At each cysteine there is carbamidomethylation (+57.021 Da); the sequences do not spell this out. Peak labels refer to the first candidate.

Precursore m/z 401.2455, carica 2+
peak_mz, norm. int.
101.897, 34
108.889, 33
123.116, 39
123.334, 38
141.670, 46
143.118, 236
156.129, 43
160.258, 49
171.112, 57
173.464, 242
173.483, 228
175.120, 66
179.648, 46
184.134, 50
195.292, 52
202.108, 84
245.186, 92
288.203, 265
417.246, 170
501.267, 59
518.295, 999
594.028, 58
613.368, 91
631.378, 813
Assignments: 518.295 y4, 631.378 y5, 288.203 y2, 143.118 a2, 417.246 y3, 613.368 y5-H2O, 175.120 y1, 501.267 y4-NH3, 171.112 b2
Sequence: GLITELR, probability 98%
Modifications: none
Bond coverage: 5 of 6
Observed mass: 800.476 Da
Order not shown by the fragments: G1-L2

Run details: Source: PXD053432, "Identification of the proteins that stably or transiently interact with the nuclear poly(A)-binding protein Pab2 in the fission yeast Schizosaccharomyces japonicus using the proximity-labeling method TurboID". Organism of origin: Schizosaccharomyces japonicus. Recorded for this sample: material: vegetative cells; genotype: parental strain (untagged); treatment: no bait (parental control); extract: streptavidin enrichment of biotinylated proteins. Digestion was done with trypsin. Fragment spectra were generated by HCD and measured on Orbitrap Fusion.